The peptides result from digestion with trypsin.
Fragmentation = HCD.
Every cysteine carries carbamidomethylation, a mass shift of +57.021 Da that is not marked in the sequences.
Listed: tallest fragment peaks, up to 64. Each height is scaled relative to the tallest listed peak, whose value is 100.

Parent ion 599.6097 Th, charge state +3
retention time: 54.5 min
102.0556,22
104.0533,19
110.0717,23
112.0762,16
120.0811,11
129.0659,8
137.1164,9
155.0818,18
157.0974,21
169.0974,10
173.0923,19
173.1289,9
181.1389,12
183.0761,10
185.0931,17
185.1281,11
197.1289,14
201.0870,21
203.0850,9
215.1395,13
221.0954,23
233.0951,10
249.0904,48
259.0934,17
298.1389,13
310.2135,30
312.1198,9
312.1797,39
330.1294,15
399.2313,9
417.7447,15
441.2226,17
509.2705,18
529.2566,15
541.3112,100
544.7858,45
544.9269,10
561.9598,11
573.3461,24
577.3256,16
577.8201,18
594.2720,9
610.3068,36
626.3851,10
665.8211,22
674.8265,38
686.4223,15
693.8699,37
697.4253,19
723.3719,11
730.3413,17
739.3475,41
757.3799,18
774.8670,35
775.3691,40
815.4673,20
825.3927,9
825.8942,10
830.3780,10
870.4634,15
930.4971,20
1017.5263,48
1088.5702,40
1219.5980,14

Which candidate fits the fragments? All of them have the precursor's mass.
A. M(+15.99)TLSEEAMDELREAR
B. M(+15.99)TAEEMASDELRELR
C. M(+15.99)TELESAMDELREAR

B fits best. The b and y ions that match come to 3 for A, 15 for B and 3 for C.

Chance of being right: 0.99
Ion assignments: 102.0556 is E immonium; 104.0533 is M immonium; 155.0818 is int(TA-H2O); 173.0923 is int(TA); 183.0761 is int(AE-H2O); 185.0931 is b2-CH4SO; 201.0870 is int(AE); 203.0850 is int(MA); 221.0954 is a2; 249.0904 is b2; 259.0934 is int(EE); 312.1198 is int(AEE-H2O); 330.1294 is int(AEE); 399.2313 is y3-H2O; 509.2705 is y8 2+; 544.7858 is y9 2+; 573.3461 is y4; 610.3068 is y10 2+; 665.8211 is y11-H2O 2+; 674.8265 is y11 2+; 686.4223 is y5; 730.3413 is y12-H2O 2+; 739.3475 is y12 2+; 774.8670 is y13 2+; 775.3691 is y13 2+ M+1; 815.4673 is y6; 825.3927 is y14 2+; 825.8942 is y14 2+ M+1; 930.4971 is y7; 1017.5263 is y8; 1088.5702 is y9; 1219.5980 is y10